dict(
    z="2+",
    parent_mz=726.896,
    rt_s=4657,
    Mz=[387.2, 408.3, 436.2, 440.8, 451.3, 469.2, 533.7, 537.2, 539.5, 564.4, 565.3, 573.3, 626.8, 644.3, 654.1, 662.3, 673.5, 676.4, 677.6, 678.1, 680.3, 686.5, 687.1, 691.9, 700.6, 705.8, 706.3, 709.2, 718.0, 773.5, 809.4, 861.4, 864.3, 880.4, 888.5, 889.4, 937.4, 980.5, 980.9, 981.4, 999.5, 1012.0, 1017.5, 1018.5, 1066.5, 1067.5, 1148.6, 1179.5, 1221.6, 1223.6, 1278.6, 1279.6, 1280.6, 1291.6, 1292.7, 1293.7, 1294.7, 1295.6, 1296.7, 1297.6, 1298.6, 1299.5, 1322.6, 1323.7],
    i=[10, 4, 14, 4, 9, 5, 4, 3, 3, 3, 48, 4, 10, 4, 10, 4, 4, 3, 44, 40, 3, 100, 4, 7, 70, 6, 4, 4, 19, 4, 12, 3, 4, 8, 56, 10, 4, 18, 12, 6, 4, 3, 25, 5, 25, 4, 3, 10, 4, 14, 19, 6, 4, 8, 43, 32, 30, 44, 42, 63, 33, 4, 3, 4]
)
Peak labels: 387.2 = y3, 573.3 = y5, 888.5 = y8, 1017.5 = y9, 436.2 = b1, 565.3 = b2, 662.3 = b3, 809.4 = b4, 880.4 = b5, 937.4 = b6, 1066.5 = b7, 1179.5 = b8, 1278.6 = b9, 999.5 = y9-H2O, 408.3 = a1, 537.2 = a2, 718.0 = prec-H2O 2+, 889.4 = y8 isotope, 1018.5 = y9 isotope, 1067.5 = b7 isotope, 1279.6 = b9 isotope
Hits:
1) [TMTpro]-MEPFAGELVR, 99%
Formula: C59[13C]7H106N14[15N]2O18S
Calculated mass: 1451.7767 Da
Intensity explained: 29%
Cleavages seen: 9 of 9
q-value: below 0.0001
Protein's organism: Streptomyces formicae
Observed mass: 1451.777 Da

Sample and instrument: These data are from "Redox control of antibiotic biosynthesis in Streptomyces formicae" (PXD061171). Sample source (organism): Streptomyces formicae. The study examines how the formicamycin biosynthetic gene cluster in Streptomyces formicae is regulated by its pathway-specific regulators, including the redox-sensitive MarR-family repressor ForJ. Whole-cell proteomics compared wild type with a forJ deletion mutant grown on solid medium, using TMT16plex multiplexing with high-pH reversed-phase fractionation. Sample conditions: material: whole-cell biomass; medium: SFM agar; time: 5 days growth. Peptides were produced with trypsin as the protease. The measurements used Orbitrap Eclipse as the mass spectrometer and CID for fragmentation. MS2 resolution: low (0.5 m/z tolerance).